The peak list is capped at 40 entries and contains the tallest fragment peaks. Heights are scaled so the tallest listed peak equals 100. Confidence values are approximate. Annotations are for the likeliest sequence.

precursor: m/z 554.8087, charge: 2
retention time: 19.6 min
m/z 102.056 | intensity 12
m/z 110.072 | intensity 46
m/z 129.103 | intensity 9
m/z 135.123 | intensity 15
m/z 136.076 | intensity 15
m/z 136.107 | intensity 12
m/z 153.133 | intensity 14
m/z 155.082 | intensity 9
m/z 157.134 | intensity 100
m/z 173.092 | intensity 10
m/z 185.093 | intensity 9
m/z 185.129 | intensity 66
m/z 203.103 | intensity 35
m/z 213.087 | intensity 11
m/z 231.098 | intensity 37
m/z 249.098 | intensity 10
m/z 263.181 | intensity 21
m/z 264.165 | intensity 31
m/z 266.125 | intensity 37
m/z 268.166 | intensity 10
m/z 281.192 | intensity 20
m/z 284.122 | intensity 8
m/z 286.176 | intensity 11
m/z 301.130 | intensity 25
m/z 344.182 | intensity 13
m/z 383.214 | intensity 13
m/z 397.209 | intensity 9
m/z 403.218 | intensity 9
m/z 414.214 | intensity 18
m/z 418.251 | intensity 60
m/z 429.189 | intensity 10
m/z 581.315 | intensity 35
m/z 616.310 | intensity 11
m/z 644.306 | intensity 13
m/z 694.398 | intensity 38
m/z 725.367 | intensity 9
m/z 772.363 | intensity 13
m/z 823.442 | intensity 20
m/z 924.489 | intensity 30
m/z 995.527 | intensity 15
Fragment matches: 102.056: Imm-E; 110.072: Imm-H; 135.123: y1-H2O; 136.076: Imm-Y; 136.107: y1-NH3; 153.133: y1; 155.082: int AT-H2O; 157.134: a2; 173.092: int AT; 185.129: b2; 203.103: int TE-CO; 213.087: int TE-H2O; 231.098: int TE; 263.181: y2-H2O; 264.165: y2-NH3; 266.125: int HQ; 268.166: b3-H2O; 281.192: y2; 286.176: b3; 301.130: int YH; 344.182: int TEL; 397.209: b4-H2O; 403.218: y6-H2O++; 414.214: int LYH; 418.251: y3; 429.189: int YHQ; 581.315: y4; 694.398: y5; 823.442: y6; 924.489: y7; 995.527: y8
Suggested sequence: LATELYHQK[Label:13C(6)]
Match probability: 0.99
Elemental formula: C44[13C]6H79N13O15
Theoretical neutral mass: 1107.6020 Da
Share of listed intensity explained: 89%
Bonds covered: 8 of 8
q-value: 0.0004
Order not fixed by the main ion series: none

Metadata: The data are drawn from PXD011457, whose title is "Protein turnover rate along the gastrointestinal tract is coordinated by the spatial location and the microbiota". Organism(s): Mus musculus. The proteins were cleaved with trypsin. The technique used to fragment the peptides was HCD.